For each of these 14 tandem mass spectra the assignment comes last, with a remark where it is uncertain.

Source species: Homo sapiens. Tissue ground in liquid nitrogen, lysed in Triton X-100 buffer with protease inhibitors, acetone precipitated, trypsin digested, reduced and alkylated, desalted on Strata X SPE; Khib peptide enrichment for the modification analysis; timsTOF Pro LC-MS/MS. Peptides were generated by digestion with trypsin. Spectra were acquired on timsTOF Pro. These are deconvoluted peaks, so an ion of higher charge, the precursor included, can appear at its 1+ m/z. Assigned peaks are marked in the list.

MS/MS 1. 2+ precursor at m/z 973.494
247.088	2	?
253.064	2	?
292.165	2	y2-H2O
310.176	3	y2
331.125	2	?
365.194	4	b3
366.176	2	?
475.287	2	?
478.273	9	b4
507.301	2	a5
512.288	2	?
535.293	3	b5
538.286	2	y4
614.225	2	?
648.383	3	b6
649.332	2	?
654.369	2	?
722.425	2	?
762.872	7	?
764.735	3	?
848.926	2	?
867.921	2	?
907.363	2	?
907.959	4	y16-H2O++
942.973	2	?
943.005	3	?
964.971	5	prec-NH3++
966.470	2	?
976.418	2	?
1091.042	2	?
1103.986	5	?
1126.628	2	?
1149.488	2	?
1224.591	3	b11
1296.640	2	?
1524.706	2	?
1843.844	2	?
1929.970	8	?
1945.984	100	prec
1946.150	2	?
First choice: IHNLGLNC[Carbamidomethyl]SSQLADLYK
Confidence: very likely, 90%
Alternatives: -
Residues the ladder does not order: I1-N3, N7-Q11, L12-A13, D14-L15, Y16-K17

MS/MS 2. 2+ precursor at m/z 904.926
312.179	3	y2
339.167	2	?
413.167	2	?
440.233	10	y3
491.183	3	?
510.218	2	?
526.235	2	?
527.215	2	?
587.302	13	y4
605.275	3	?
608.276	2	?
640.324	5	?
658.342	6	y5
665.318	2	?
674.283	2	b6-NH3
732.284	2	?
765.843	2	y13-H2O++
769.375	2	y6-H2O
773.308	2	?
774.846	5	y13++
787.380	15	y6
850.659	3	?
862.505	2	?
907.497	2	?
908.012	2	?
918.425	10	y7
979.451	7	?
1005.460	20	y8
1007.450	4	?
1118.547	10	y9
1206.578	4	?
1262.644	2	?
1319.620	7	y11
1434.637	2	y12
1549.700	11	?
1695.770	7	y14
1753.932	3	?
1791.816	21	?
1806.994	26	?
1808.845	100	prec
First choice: IFNDNSLSMEAFQHR
Confidence: near certain, 99%
Alternatives: -
Residues the ladder does not order: N5-S6, H14-R15

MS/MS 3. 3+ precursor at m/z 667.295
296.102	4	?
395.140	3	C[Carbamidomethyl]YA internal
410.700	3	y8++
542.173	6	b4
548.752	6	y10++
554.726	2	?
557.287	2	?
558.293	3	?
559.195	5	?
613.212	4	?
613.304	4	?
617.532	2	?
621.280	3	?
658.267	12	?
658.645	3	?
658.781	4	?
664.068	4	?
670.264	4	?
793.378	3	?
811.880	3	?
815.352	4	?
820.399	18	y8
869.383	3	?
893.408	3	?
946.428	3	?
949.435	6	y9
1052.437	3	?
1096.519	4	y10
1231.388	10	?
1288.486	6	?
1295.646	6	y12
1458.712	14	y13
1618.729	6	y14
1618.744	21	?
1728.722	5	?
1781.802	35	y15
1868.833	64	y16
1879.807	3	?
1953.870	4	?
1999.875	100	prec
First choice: MSYC[Carbamidomethyl]YAKFEGGKC[Carbamidomethyl]SSPK
Confidence: near certain, 99%
Alternatives: -
Residues the ladder does not order: A6-K7, G10-K17

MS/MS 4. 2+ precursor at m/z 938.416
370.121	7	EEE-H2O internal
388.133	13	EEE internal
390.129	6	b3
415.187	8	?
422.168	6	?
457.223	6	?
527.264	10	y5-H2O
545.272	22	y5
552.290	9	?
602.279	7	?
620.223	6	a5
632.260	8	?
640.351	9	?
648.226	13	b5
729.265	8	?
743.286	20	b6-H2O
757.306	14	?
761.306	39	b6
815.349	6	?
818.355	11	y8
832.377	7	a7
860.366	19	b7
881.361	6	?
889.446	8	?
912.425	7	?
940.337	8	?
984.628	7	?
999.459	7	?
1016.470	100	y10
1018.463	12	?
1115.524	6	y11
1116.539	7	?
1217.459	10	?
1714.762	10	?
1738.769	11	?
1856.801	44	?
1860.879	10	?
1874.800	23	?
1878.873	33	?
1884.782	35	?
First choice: EMEEELVPTGSEPGDTR
Confidence: very likely, 90%
Alternatives: -
Residues the ladder does not order: E1-E3, P8-T9, G10-E12, P13-R17

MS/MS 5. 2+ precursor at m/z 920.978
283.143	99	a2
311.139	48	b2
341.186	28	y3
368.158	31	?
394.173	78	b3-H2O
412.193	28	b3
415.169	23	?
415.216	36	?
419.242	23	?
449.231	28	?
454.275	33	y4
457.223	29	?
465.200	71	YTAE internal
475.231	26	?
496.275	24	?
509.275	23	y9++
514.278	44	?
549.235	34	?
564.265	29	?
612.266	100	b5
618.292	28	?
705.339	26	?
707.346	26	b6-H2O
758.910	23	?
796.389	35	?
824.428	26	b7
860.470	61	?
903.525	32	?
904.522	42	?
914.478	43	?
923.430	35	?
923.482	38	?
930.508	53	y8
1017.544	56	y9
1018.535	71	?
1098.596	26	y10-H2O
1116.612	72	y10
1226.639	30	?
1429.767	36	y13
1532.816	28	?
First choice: FYTAEIVSALEYLHGK
Confidence: near certain, 99%
Alternatives: -
Residues the ladder does not order: F1-Y2, A4-E5, A9-Y12, H14-K16

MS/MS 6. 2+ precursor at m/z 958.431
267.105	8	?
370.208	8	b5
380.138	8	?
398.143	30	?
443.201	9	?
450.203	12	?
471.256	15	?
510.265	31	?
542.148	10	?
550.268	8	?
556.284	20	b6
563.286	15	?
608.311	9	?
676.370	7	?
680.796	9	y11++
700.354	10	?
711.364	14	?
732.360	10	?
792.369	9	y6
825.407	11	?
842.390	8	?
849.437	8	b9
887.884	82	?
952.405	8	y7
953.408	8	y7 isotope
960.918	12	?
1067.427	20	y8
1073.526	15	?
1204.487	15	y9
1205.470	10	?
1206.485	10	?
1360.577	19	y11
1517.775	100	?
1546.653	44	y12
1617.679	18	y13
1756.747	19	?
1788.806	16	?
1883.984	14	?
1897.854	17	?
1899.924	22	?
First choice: GAGLAWGVHDC[Carbamidomethyl]QLC[Carbamidomethyl]SER
Confidence: very likely, 90%
Alternatives: -
Residues the ladder does not order: G1-L4, G7-V8, Q12-R17

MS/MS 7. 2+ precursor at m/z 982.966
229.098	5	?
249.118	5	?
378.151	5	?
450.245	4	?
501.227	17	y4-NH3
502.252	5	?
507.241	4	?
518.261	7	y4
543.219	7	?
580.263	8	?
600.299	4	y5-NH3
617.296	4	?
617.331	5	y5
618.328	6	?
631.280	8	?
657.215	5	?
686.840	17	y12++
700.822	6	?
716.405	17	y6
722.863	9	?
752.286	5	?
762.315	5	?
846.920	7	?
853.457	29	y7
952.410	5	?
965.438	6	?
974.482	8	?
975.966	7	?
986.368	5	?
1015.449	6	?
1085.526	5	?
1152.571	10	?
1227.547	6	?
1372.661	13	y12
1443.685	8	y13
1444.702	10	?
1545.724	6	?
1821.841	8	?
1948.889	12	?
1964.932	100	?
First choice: AAMFTAGSNFNHVVQNEK
Confidence: very likely, 90%
Alternatives: -
Residues the ladder does not order: A1-T5, G7-N11, Q15-K18

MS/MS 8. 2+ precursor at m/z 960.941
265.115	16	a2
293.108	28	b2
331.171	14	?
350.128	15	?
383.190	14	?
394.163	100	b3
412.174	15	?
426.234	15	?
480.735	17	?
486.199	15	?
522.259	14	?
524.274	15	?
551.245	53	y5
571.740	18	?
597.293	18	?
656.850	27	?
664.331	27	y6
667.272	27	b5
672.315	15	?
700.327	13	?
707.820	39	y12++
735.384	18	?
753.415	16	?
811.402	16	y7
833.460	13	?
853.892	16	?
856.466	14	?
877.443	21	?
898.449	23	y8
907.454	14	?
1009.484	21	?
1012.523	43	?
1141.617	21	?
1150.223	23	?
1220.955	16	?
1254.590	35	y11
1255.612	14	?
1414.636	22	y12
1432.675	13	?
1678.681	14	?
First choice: YETLC[Carbamidomethyl]NELSFLSDAMK
Confidence: near certain, 99%
Alternatives: -
Residues the ladder does not order: Y1-E2, N6-L8, S12-K16

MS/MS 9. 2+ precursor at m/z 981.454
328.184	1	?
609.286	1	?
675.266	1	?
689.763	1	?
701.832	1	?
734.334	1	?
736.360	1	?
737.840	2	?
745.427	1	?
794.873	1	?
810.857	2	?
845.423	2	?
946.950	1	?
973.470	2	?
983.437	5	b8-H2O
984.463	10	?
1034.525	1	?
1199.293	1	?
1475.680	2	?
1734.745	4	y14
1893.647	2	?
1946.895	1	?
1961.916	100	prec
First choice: VKDHEDYNSELQEVEK
Confidence: toss-up, 60%
Alternatives: -

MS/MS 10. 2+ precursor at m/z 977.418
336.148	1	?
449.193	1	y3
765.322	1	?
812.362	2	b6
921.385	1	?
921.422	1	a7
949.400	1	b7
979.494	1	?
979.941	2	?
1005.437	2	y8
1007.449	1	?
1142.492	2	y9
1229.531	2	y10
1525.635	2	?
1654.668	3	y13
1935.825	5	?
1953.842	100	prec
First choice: IWQC[Carbamidomethyl]HSHGWGQQNC[Carbamidomethyl]R
Confidence: very likely, 90%
Alternatives: -
Residues the ladder does not order: I1-W2, Q3-H5, G8-Q12, N13-R15

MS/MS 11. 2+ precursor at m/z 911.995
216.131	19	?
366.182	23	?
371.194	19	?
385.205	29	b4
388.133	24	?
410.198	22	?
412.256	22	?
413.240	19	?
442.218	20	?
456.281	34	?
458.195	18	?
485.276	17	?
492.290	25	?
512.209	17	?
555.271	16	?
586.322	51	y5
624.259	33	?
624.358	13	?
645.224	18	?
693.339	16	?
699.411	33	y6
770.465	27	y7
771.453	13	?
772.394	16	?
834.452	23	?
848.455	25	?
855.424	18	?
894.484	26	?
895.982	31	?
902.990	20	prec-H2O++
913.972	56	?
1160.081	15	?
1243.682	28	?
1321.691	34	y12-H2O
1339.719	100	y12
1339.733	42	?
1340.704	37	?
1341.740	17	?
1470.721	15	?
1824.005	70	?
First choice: GVLDVPAC[Carbamidomethyl]QIAIRPEGK
Confidence: very likely, 90%
Alternatives: -
Residues the ladder does not order: G1-D4, P6-I10, R13-K17

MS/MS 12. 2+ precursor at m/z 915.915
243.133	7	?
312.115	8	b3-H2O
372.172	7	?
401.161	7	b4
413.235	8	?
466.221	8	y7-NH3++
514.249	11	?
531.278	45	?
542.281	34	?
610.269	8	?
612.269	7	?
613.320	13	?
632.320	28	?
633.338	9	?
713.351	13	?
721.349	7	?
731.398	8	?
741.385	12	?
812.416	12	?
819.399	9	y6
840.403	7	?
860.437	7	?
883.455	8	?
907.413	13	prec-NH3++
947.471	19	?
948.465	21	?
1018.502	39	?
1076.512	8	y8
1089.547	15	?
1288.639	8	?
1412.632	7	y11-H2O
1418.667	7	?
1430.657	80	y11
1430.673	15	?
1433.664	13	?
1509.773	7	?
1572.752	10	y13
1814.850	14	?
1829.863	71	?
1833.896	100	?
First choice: EEAAPQEQEELLEC[Carbamidomethyl]R
Confidence: very likely, 90%
Alternatives: -
Residues the ladder does not order: P5-E7, Q8-E9, E10-R15

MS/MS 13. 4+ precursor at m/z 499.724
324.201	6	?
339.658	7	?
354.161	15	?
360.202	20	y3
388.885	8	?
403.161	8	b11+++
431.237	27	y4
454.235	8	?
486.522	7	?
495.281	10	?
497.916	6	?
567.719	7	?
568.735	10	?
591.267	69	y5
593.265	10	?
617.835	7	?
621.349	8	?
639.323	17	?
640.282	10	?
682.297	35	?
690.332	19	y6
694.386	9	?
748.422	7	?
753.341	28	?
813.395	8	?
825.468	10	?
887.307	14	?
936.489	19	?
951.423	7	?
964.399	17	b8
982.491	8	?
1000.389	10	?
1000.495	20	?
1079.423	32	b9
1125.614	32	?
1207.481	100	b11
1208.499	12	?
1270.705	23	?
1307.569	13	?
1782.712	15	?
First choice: AHIC[Carbamidomethyl]SHEEDAGVVC[Carbamidomethyl]AGQR
Confidence: very likely, 90%
Alternatives: -
Residues the ladder does not order: A1-E8, A10-G11, G16-R18

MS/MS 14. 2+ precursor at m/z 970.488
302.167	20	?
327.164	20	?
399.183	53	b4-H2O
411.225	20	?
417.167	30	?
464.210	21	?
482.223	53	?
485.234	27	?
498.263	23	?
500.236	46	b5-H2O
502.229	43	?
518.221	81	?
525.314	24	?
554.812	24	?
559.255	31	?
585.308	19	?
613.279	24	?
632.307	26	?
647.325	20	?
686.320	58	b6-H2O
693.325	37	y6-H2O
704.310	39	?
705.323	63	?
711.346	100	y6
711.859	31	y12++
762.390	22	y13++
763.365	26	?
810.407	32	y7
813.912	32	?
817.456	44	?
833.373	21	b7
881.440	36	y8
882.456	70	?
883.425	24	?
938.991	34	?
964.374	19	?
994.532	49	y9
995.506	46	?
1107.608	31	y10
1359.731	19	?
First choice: DSITTWEILAVSM[Oxidation]SDKK
Confidence: very likely, 90%
Alternatives: -
Residues the ladder does not order: D1-T4, W6-E7, S12-K17